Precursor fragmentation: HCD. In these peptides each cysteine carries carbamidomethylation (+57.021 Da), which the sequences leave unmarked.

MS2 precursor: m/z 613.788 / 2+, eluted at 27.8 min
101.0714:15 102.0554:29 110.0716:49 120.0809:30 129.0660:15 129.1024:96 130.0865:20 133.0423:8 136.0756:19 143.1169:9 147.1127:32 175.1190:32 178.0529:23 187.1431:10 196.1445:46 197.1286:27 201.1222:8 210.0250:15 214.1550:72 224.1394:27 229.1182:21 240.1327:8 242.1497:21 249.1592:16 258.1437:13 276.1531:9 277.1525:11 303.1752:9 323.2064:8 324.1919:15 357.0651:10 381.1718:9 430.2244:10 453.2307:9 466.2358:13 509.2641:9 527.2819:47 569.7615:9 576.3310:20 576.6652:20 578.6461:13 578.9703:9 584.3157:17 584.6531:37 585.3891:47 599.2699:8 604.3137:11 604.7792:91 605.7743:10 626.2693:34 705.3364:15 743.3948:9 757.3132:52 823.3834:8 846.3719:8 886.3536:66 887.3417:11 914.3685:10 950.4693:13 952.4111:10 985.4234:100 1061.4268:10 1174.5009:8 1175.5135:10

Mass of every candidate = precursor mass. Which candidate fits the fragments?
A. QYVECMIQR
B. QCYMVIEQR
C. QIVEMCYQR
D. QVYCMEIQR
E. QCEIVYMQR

The answer is C, QIVEMCYQR.

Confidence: 99%
Peak labels: 101.0714 a1 | 102.0554 imm. E | 133.0423 imm. C(cam) | 136.0756 imm. Y | 175.1190 y1 | 214.1550 a2 | 224.1394 b2-H2O | 242.1497 b2 | 303.1752 y2 | 323.2064 b3-H2O | 324.1919 b3-NH3 | 453.2307 b4-NH3 | 466.2358 y3 | 604.7792 parent-H2O^2 | 626.2693 y4 | 757.3132 y5 | 886.3536 y6 | 985.4234 y7